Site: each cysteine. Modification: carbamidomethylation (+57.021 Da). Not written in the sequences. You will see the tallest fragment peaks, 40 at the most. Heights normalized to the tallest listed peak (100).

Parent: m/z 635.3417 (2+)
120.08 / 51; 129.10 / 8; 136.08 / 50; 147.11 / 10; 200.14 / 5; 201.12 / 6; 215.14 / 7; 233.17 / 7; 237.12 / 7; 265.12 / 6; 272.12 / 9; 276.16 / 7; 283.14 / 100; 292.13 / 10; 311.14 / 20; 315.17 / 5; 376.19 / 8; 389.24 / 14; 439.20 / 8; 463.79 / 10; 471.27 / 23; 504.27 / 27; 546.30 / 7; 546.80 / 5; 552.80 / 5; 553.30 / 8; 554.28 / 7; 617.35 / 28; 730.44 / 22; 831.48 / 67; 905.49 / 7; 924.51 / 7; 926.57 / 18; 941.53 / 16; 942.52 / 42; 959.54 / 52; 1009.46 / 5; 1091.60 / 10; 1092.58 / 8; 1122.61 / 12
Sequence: FYQTLLDLEK
Assignment confidence: 99%
Modifications: none
Molecular formula: C60H92N12O18
Calculated mass: 1268.6653 Da
Mass error: +2.8 ppm
Intensity explained: 80%
Source protein: 3-keto-steroid reductase/17-beta-hydroxysteroid dehydrogenase 7 (Hsd17b7, A0A8C2LZB1)
Residues: 312-321
Organism: Cricetulus griseus
Neutral mass: 1268.669 Da
Order not fixed by the main ion series: none
Fragment matches: 283.14 is a2, 831.48 is y7, 959.54 is y8, 120.08 is immonium F, 136.08 is immonium Y, 942.52 is y8-NH3, 617.35 is y5, 504.27 is y4, 471.27 is y8-H2O 2+, 730.44 is y6, 311.14 is b2, 941.53 is y8-H2O, 389.24 is y3, 1122.61 is y9, 292.13 is internal-YQ, 147.11 is y1, 439.20 is b3, 129.10 is y1-H2O, 215.14 is internal-TL, 276.16 is y2, 552.80 is y9-H2O 2+

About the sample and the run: Source species: Cricetulus griseus. The protease used was trypsin. Tandem mass spectra were obtained on Orbitrap Eclipse by means of HCD fragmentation.